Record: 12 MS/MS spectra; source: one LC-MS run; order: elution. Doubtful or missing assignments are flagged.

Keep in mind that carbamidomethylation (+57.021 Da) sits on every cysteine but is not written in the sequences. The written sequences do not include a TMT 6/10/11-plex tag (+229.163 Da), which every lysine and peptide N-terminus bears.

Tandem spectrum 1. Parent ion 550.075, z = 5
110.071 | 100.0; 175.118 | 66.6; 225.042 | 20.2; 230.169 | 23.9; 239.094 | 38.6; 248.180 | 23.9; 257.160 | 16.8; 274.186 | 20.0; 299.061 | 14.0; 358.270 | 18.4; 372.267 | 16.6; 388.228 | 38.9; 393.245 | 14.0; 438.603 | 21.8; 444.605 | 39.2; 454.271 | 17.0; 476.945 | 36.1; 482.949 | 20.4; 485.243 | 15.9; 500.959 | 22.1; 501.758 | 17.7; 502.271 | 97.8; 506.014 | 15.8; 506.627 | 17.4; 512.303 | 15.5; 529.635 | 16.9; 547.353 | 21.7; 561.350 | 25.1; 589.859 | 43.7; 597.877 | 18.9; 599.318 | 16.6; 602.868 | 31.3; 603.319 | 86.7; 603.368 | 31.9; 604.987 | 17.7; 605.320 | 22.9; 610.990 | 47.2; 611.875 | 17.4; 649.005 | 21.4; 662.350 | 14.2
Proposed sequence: RKPGSHTHS[+79.9663]ASEDNTTNNVR 30%; RKPGSHT[+79.9663]HSASEDNTTNNVR 25%; RKPGSHTHSASEDNT[+79.9663]TNNVR 15%; RKPGSHTHSAS[+79.9663]EDNTTNNVR 15%
Too few site-determining ions to place the modification firmly.
Organism: Homo sapiens
Fragment matches, assuming the first: [(110.071, "H immonium"), (502.271, "y4"), (603.319, "y5"), (175.118, "y1"), (388.228, "y3"), (603.368, "b7-H2O^2+ iso1"), (602.868, "b7-H2O^2+"), (561.350, "b6^2+"), (230.169, "cleaved tag"), (274.186, "y2"), (611.875, "b7^2+"), (257.160, "y2-NH3"), (372.267, "b2^2+"), (485.243, "y4-NH3")]

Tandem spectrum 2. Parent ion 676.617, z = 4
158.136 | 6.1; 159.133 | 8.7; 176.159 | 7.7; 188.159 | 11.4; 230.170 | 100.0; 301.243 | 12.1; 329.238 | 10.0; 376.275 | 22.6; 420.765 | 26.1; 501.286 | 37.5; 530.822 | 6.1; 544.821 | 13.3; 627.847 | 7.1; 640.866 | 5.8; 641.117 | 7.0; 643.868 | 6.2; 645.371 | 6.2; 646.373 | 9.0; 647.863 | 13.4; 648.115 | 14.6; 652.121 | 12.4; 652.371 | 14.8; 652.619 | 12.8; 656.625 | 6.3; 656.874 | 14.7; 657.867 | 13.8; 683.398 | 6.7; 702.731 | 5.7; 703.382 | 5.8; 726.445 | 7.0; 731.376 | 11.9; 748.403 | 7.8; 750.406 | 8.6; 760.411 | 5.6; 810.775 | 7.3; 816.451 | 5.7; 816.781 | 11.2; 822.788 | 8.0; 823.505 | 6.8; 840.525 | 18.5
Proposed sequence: VGDTEKPEPERS[+79.9663]PPNRK 90%
Theoretical neutral mass: 2702.4361 Da | Organism: Homo sapiens
Fragment matches: [(230.170, "cleaved tag"), (501.286, "b3"), (420.765, "y5^2+"), (376.275, "y1"), (840.525, "y5"), (652.371, "parent-H3PO4^4+ iso1"), (657.867, "b8^2+"), (544.821, "b6^2+"), (652.619, "parent-H3PO4^4+ iso2"), (652.121, "parent-H3PO4^4+"), (301.243, "a1"), (731.376, "b5"), (329.238, "b1"), (646.373, "y9-H3PO4^2+"), (726.445, "y4-NH3"), (823.505, "y5-NH3"), (703.382, "a5")]

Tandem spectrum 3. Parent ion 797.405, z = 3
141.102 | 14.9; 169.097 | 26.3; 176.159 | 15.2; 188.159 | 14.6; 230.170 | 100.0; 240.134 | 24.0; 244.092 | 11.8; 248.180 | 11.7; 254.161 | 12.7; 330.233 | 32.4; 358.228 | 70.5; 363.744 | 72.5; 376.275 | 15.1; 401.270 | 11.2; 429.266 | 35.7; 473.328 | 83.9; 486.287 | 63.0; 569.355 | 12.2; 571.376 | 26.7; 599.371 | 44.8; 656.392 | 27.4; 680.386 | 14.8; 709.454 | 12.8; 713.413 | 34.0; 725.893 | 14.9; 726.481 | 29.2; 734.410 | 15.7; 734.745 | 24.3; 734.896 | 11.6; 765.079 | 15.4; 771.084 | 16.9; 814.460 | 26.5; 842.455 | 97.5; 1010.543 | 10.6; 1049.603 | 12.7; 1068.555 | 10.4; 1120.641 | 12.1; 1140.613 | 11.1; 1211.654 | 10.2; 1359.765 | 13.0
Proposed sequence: QAGIGGEPAAAGAGCS[+79.9663]PRPK 99%
Theoretical neutral mass: 2389.1979 Da | Organism: Homo sapiens
Fragment matches: [(230.170, "cleaved tag"), (842.455, "b7"), (473.328, "y2"), (363.744, "y4^2+"), (358.228, "b1"), (486.287, "b3"), (599.371, "b4"), (429.266, "b2"), (713.413, "b6"), (330.233, "a1"), (726.481, "y4"), (656.392, "b5"), (571.376, "a4"), (814.460, "a7"), (169.097, "PA internal"), (240.134, "PAA internal"), (376.275, "y1"), (141.102, "PA-CO internal"), (725.893, "y13-H3PO4^2+"), (709.454, "y4-NH3"), (254.161, "PR internal"), (244.092, "GGE internal"), (401.270, "a2"), (1140.613, "y9-H3PO4"), (1010.543, "b9"), (1211.654, "y10-H3PO4")]

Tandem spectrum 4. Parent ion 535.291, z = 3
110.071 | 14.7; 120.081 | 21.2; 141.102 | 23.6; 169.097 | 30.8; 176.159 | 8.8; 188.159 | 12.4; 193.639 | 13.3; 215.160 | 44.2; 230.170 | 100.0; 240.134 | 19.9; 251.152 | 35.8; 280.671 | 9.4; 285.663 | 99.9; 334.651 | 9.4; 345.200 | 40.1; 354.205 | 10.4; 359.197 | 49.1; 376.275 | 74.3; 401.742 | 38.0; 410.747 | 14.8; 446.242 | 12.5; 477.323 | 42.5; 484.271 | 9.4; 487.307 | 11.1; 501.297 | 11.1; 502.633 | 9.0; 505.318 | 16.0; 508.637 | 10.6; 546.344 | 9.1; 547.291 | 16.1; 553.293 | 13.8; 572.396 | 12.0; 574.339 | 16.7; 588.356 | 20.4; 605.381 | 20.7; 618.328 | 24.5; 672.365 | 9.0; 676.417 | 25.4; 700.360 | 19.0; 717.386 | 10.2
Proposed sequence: RDS[+79.9663]FLAQTK 95%
Theoretical neutral mass: 1602.8537 Da | Organism: Homo sapiens
Fragment matches: [(230.170, "cleaved tag"), (285.663, "b3-H3PO4^2+"), (376.275, "y1"), (359.197, "b4-H3PO4^2+"), (477.323, "y2"), (251.152, "b2^2+"), (676.417, "y4"), (120.081, "F immonium"), (605.381, "y3"), (588.356, "y3-NH3"), (193.639, "b1^2+"), (501.297, "b2"), (717.386, "b4-H3PO4"), (334.651, "b3^2+"), (484.271, "b2-NH3"), (502.633, "parent-H3PO4^3+")]

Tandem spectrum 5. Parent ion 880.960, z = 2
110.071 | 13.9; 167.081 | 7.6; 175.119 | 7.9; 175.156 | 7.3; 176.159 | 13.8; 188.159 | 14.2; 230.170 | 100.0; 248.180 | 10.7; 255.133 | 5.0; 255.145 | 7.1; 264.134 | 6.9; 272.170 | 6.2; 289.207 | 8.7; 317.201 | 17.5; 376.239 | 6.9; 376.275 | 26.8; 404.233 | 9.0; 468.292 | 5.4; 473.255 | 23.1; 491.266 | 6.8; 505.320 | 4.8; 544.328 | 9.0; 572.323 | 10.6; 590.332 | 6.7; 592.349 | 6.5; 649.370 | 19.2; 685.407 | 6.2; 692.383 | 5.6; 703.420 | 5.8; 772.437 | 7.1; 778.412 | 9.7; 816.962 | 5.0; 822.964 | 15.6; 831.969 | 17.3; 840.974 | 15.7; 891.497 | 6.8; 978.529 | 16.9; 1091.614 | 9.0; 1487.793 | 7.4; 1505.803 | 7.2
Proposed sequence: SSSVLS[+79.9663]LEGSEK 50%; SSS[+79.9663]VLSLEGSEK 50%
Too few site-determining ions to place the modification firmly.
Organism: Homo sapiens
Fragment matches, assuming the first: [(230.170, "cleaved tag"), (376.275, "y1"), (473.255, "b3-H2O"), (649.370, "y4"), (317.201, "b1"), (831.969, "parent-H3PO4^2+"), (572.323, "b4-H2O"), (778.412, "y5"), (404.233, "b2"), (289.207, "a1"), (772.437, "b6-H3PO4"), (376.239, "a2"), (891.497, "y6"), (491.266, "b3"), (590.332, "b4"), (592.349, "y3"), (685.407, "b5-H2O"), (703.420, "b5"), (505.320, "y2")]

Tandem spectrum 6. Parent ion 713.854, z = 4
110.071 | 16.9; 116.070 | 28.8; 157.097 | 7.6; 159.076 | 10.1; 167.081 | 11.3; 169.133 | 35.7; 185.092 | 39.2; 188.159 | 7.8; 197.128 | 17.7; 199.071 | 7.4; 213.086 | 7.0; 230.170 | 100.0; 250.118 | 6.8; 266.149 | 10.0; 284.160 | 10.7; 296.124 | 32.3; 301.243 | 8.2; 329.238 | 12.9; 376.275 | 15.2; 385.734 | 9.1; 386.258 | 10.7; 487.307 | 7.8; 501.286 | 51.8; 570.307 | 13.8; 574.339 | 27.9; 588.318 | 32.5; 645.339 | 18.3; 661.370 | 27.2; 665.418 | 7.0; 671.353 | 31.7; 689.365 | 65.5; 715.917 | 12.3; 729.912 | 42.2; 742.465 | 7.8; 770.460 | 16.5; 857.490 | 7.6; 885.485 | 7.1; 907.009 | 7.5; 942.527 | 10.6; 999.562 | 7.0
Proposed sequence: VGDSTPVSEKPVSAAVDANASES[+79.9663]P 85%; VGDSTPVSEKPVSAAVDANAS[+79.9663]ESP 5%
Too few site-determining ions to place the modification firmly.
Theoretical neutral mass: 2851.3894 Da | Organism: Homo sapiens
Fragment matches, assuming the first: [(230.170, "cleaved tag"), (689.365, "b5"), (501.286, "b3"), (729.912, "b10^2+"), (185.092, "y2-H3PO4"), (169.133, "PV-CO internal"), (588.318, "b4"), (671.353, "b5-H2O"), (116.070, "y1"), (574.339, "SEK internal"), (661.370, "a5"), (197.128, "PV internal"), (770.460, "PVSEK internal"), (570.307, "b4-H2O"), (329.238, "b1"), (386.258, "b2"), (284.160, "PVS internal"), (942.527, "b15^2+"), (159.076, "SA internal"), (266.149, "PVS-H2O internal"), (301.243, "a1"), (487.307, "EK internal"), (857.490, "a7"), (907.009, "b14^2+"), (885.485, "b7")]

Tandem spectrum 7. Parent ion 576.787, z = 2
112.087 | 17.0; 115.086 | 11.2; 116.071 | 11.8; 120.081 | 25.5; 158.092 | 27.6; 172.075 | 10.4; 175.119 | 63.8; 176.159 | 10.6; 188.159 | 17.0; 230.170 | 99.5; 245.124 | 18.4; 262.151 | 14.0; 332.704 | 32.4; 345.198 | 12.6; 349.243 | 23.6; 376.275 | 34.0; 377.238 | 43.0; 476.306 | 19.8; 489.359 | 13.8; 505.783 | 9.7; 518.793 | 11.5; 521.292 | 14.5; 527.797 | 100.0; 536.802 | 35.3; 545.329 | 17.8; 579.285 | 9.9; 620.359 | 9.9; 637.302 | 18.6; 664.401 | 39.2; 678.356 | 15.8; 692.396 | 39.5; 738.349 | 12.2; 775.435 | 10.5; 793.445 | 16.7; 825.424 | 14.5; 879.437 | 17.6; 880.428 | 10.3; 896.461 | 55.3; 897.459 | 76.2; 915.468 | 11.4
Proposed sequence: FVS[+79.9663]FTSR 95%
Theoretical neutral mass: 1151.5579 Da | Organism: Homo sapiens
Fragment matches: [(527.797, "parent-H3PO4^2+"), (230.170, "cleaved tag"), (175.119, "y1"), (377.238, "b1"), (692.396, "b4-H3PO4"), (158.092, "y1-NH3"), (120.081, "F immonium"), (349.243, "a1"), (476.306, "b2"), (245.124, "y2-NH3"), (545.329, "b3-H3PO4"), (112.087, "R-NH3 immonium"), (793.445, "b5-H3PO4"), (678.356, "y6-H3PO4"), (262.151, "y2"), (579.285, "y5-H3PO4")]

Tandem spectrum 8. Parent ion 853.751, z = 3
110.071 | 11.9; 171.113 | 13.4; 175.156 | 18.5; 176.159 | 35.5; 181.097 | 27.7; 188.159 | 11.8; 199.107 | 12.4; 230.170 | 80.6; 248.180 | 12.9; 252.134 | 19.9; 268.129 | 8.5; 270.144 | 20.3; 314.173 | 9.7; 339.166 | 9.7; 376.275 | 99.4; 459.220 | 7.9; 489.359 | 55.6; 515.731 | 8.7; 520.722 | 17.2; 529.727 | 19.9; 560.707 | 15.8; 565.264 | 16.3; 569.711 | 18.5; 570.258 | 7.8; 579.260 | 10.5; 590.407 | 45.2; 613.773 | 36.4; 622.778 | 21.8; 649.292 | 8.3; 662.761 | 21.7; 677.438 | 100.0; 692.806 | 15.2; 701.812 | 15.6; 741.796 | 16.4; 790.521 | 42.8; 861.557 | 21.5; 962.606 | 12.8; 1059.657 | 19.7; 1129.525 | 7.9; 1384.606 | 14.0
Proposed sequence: S[+79.9663]GRDY[+79.9663]STVSASPTALSTLK 35%; S[+79.9663]GRDYS[+79.9663]TVSASPTALSTLK 20%; S[+79.9663]GRDYST[+79.9663]VSASPTALSTLK 15%; SGRDY[+79.9663]ST[+79.9663]VSASPTALSTLK 5%
Too few site-determining ions to place the modification firmly.
Fragment matches, assuming the first: [(677.438, "y4"), (376.275, "y1"), (230.170, "cleaved tag"), (489.359, "y2"), (590.407, "y3"), (790.521, "y5"), (181.097, "PT-H2O internal"), (622.778, "b9-H3PO4^2+"), (662.761, "b9-H2O^2+"), (861.557, "y6"), (270.144, "PTA internal"), (252.134, "PTA-H2O internal"), (529.727, "b7-H3PO4^2+"), (1059.657, "y8"), (569.711, "b7-H2O^2+"), (741.796, "b11-H2O^2+"), (701.812, "b11-H3PO4^2+"), (171.113, "PT-CO internal"), (962.606, "y7"), (199.107, "PT internal"), (579.260, "b8-H3PO4^2+"), (314.173, "b4-H3PO4^2+")]

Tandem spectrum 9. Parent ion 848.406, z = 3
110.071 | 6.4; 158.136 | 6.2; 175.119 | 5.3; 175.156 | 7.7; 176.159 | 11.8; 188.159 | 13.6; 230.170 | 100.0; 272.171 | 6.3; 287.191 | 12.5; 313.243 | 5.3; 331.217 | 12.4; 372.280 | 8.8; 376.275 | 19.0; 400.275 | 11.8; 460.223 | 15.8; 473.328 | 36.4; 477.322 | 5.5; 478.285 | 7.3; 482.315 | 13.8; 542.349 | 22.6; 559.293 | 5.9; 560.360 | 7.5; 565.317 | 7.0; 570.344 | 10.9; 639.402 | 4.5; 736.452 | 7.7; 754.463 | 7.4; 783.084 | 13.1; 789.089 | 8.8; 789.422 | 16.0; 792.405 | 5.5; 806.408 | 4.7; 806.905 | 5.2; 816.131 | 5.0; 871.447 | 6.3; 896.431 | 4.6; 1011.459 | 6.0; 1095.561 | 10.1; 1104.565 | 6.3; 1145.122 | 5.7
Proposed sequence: GLWS[+79.9663]TDS[+79.9663]AEEDKETK 55%; GLWST[+79.9663]DS[+79.9663]AEEDKETK 30%
Too few site-determining ions to place the modification firmly.
Organism: Homo sapiens
Fragment matches, assuming the first: [(230.170, "cleaved tag"), (376.275, "y1"), (482.315, "y4^2+"), (287.191, "b1"), (400.275, "b2"), (372.280, "a2"), (871.447, "b6-H3PO4"), (477.322, "y2")]

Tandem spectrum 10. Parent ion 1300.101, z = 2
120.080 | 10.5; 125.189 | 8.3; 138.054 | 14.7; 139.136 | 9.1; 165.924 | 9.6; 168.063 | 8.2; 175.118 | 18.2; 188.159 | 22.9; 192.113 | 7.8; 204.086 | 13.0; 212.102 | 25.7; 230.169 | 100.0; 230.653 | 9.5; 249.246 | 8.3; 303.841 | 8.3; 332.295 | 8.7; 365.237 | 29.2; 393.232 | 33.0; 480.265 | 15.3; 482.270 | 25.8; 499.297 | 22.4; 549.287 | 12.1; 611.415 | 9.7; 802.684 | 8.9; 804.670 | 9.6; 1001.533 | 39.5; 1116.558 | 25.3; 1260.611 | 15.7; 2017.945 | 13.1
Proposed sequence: YSS[+79.9663]CSTIFLDDSTVSQPNLR 60%; YSSCS[+79.9663]TIFLDDSTVSQPNLR 15%; YSSCST[+79.9663]IFLDDSTVSQPNLR 10%
Too few site-determining ions to place the modification firmly.
Organism: Homo sapiens
Fragment matches, assuming the first: [(230.169, "cleaved tag"), (1001.533, "y9"), (393.232, "b1"), (365.237, "a1"), (482.270, "y4-NH3"), (212.102, "PN internal"), (1116.558, "y10"), (499.297, "y4"), (175.118, "y1"), (480.265, "b2"), (549.287, "b3-H3PO4"), (120.080, "F immonium")]

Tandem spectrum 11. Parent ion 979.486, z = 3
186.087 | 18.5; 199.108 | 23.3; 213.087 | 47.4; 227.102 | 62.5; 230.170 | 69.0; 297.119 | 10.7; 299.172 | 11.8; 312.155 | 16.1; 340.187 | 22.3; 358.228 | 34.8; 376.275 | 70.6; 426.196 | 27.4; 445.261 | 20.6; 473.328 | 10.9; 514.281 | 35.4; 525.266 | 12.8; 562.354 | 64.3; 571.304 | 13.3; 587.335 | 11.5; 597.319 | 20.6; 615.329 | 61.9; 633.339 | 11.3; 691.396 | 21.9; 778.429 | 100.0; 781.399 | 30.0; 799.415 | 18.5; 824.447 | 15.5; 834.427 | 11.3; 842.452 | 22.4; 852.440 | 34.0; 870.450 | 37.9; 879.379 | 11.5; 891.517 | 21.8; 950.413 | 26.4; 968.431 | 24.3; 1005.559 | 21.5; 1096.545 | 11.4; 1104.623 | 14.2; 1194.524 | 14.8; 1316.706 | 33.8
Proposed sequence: QSS[+79.9663]TPSAPELGQQPDVNISEWK 60%; QSST[+79.9663]PSAPELGQQPDVNISEWK 30%; QSSTPS[+79.9663]APELGQQPDVNISEWK 5%
Too few site-determining ions to place the modification firmly.
Organism: Homo sapiens
Fragment matches, assuming the first: [(778.429, "y4"), (376.275, "y1"), (230.170, "cleaved tag"), (562.354, "y2"), (227.102, "PE internal"), (615.329, "b4-H3PO4"), (213.087, "PD internal"), (870.450, "b7-H3PO4"), (514.281, "b3-H3PO4"), (358.228, "b1"), (1316.706, "y9"), (426.196, "PDVN internal"), (950.413, "b7-H2O"), (968.431, "b7"), (199.108, "TP internal"), (340.187, "PEL internal"), (691.396, "y3"), (891.517, "y5"), (1005.559, "y6"), (445.261, "b2"), (799.415, "b6-H3PO4"), (186.087, "GQ internal"), (312.155, "PDV internal"), (1194.524, "b9"), (1104.623, "y7"), (525.266, "PELGQ internal"), (299.172, "LGQ internal"), (879.379, "b6-H2O"), (1096.545, "b9-H3PO4")]

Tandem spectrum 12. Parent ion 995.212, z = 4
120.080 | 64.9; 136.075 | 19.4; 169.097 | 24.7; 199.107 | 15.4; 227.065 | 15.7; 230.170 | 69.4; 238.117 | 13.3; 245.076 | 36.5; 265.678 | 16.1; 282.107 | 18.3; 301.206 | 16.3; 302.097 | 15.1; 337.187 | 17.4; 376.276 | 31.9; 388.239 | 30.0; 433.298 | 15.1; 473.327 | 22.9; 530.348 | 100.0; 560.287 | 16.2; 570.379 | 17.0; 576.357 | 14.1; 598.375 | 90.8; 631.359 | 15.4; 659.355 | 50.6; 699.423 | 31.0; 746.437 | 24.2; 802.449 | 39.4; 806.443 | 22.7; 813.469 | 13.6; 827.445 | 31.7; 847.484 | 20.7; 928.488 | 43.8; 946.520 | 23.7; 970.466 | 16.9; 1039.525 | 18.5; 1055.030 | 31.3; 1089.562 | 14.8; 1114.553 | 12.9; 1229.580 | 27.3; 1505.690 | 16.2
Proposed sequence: ASPITNDGEDEFVPS[+79.9663]DGLDKDEYTFS[+79.9663]PGK 95%
Theoretical neutral mass: 3976.8153 Da | Organism: Homo sapiens
Fragment matches: [(530.348, "y3"), (598.375, "b4"), (230.170, "cleaved tag"), (120.080, "F immonium"), (928.488, "b7"), (245.076, "ED internal"), (376.276, "y1"), (699.423, "b5"), (388.239, "b2"), (1229.580, "b10"), (746.437, "y5-H3PO4"), (806.443, "y10-H3PO4^2+"), (847.484, "y6-H3PO4"), (136.075, "Y immonium"), (570.379, "a4"), (301.206, "b1"), (1505.690, "b12"), (265.678, "y3^2+"), (227.065, "ED-H2O internal"), (302.097, "DGE internal"), (433.298, "y2"), (813.469, "b6"), (1114.553, "b9")]

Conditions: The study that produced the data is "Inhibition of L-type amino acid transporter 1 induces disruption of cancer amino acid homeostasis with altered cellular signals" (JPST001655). The sample was prepared from Homo sapiens. Sample details: material: biliary tract cancer cells; strain: KKU-213; time: 30 min; extract: Fe(III)-IMAC phosphopeptide enrichment. Cleavage enzyme: trypsin. The spectra were recorded on Q Exactive.